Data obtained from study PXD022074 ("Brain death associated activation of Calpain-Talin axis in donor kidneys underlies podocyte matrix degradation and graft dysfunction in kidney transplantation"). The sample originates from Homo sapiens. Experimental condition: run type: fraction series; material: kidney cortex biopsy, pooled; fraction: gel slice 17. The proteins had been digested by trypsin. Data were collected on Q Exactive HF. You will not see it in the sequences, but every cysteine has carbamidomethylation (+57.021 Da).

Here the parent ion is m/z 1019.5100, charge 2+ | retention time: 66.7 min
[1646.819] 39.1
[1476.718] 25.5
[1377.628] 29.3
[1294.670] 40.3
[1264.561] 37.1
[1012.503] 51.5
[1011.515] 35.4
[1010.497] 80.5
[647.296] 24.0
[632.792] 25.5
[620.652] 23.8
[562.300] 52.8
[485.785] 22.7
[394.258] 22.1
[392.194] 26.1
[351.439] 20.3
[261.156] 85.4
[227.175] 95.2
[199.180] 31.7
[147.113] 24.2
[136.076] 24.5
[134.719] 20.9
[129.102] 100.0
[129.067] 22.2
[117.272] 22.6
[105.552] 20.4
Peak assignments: -
Best candidate: none found
Precursor neutral mass: 2037.005 Da